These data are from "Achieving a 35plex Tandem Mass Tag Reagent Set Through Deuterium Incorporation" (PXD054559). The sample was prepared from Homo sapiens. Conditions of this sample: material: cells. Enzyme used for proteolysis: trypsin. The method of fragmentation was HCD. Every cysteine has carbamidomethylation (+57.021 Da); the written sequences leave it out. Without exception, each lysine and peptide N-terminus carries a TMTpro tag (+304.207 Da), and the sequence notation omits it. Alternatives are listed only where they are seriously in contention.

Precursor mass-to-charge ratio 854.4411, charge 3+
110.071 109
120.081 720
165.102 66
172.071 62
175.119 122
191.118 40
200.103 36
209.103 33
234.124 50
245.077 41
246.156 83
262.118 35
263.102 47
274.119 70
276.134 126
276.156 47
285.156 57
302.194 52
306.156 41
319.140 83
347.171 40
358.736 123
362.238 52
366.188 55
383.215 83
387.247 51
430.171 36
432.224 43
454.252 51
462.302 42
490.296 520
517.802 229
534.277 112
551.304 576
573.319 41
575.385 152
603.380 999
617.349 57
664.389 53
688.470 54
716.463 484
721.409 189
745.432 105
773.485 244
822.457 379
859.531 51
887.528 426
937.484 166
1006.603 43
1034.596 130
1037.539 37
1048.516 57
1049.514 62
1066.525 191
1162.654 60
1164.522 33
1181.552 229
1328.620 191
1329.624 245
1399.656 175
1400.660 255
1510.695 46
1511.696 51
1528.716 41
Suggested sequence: GQIIGNFQAFDEDTGLPAHAR
Match confidence: 99%
Could also be: none
PTMs: only the fixed ones; Mass error: +0.8 ppm; Explained intensity: 90%; Backbone bonds with an ion: 20 of 20; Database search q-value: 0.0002; From protein: Desmoglein-2 (DSG2, Q14126); Protein's organism: Homo sapiens
Fragment assignments: 603.380 = b3, 120.081 = immonium F, 551.304 = y5, 490.296 = b2, 716.463 = b4, 887.528 = b6, 822.457 = y8, 1400.660 = y13 isotope, 1329.624 = y12 isotope, 773.485 = b5, 1181.552 = y11, 1066.525 = y10, 1328.620 = y12, 721.409 = y7, 1399.656 = y13, 937.484 = y9, 575.385 = a3, 1034.596 = b7, 276.134 = internal FQ, 175.119 = y1, 534.277 = y5-NH3, 110.071 = immonium H, 383.215 = y3, 319.140 = internal GNF, 246.156 = y2, 1049.514 = y10-H2O isotope, 172.071 = internal GN, 1162.654 = b8, 285.156 = internal IGN, 1048.516 = y10-H2O, 366.188 = y3-NH3, 688.470 = a4, 664.389 = y6, 362.238 = b1, 454.252 = y4, 859.531 = a6, 1511.696 = y14-NH3 isotope, 234.124 = internal NF-CO, 263.102 = internal FD, 276.156 = y5^2, 1510.695 = y14-NH3, 432.224 = internal IGNF, 1006.603 = a7, 462.302 = a2, 306.156 = internal PAH, 245.077 = internal DE, 347.171 = internal FQA, 200.103 = internal QA, 262.118 = internal NF, 1164.522 = y11-NH3, 209.103 = internal AH